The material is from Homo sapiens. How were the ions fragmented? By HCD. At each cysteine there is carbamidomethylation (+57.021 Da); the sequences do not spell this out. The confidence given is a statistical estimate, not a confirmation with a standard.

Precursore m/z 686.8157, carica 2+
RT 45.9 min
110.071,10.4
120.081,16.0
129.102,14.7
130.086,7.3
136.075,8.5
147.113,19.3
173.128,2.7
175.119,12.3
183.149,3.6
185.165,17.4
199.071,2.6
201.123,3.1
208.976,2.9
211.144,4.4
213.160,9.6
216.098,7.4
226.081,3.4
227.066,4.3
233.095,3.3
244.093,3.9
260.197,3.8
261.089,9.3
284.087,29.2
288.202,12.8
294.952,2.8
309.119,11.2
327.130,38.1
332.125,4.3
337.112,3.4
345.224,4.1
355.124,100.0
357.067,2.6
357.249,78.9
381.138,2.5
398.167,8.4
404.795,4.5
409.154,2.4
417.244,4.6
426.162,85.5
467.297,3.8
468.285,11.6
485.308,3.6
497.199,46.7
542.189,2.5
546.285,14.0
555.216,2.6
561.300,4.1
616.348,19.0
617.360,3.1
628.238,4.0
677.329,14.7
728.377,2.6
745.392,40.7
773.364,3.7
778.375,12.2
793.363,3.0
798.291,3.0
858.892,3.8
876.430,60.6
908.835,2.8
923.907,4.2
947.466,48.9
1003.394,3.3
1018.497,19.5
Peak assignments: 355.124 -> b4; 426.162 -> b5; 357.249 -> y3; 876.430 -> y7; 947.466 -> y8; 497.199 -> b6; 745.392 -> y6; 327.130 -> a4; 284.087 -> b3; 1018.497 -> y9; 147.113 -> y1; 616.348 -> y5; 129.102 -> y1-H2O; 468.285 -> y4-NH3; 261.089 -> ME internal; 398.167 -> a5; 130.086 -> y1-NH3; 211.144 -> PL internal; 227.066 -> b2; 332.125 -> AME internal; 628.238 -> b7; 244.093 -> DGA internal; 260.197 -> y2; 467.297 -> y4-H2O; 485.308 -> y4; 183.149 -> PL-CO internal; 337.112 -> b4-H2O; 233.095 -> ME-CO internal; 199.071 -> a2
Best hit: (pyro)-QDGAAAMEMQPLK
Confidence: near certain, 99%
Modifications: cyclisation to pyroglutamate on the N-terminus
Calculated monoisotopic mass: 1371.6163 Da
Bond coverage: 11 of 12
Precursor neutral mass: 1371.617 Da